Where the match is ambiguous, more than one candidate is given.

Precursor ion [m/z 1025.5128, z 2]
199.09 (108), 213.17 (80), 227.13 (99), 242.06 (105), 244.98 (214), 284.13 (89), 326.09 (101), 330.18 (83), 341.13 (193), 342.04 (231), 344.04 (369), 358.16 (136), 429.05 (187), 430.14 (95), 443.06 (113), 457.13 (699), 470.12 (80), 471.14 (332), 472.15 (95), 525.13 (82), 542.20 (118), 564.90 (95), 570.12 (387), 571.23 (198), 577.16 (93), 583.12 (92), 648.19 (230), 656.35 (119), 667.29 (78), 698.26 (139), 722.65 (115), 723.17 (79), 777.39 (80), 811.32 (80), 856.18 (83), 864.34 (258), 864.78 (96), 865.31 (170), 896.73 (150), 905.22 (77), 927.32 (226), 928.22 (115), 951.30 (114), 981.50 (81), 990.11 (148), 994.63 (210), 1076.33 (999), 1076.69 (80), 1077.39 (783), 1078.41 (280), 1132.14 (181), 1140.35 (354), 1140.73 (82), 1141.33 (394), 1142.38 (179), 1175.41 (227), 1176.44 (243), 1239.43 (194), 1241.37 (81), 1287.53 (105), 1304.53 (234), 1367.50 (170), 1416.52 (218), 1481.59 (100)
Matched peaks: y10 (1140.35), y11 +V (1239.43), y12 +Q (1367.50), b2 +II (227.13), b3 +D (342.04), b4 +E (471.14), b5 +V (570.12), b7 +IQ (811.32), a2 (199.09), a4 (443.06), a5 (542.20), b4 13C (472.15)
First choice: IIDEVIQVPDSEAM(ox)VYGR 0.90
Mods: oxidation on M14; Formula: C89H144N22O31S; Monoisotopic mass: 2049.0089 Da; Precursor error: +1.1 ppm; Neutral mass: 2049.011 Da; Stretches of unproven order: P9-R18

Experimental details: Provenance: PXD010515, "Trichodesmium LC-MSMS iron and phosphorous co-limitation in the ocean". Taxonomy: Trichodesmium erythraeum IMS101. Recorded for this sample: strain: IMS101. Digested with trypsin. The instrument used was Orbitrap Fusion. Low-resolution MS/MS; allow 0.5 m/z on fragment masses.